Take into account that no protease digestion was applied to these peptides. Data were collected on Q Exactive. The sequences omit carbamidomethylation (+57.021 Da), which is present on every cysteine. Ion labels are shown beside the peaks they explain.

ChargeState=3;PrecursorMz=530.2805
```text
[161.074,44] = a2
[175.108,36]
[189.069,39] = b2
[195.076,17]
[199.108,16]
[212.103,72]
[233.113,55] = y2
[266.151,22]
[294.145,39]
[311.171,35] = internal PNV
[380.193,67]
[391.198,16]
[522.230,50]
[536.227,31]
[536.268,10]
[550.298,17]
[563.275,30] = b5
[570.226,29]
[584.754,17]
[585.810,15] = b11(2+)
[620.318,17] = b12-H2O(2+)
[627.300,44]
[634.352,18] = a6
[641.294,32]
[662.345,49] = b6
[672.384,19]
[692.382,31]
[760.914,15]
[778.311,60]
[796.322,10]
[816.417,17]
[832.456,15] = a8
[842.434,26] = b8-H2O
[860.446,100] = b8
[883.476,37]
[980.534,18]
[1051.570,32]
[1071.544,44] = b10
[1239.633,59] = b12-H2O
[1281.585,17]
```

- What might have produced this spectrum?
  GMAFRVPTPNVSVVD (prob. 0.90)

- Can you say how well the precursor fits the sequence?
  The mass error is +7.4 ppm, as the calculated m/z is 530.2766.

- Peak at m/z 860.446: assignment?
  The ion b8 accounts for m/z 860.446: the first 8 residues (GMAFRVPT), charge 1+.

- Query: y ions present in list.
  y2.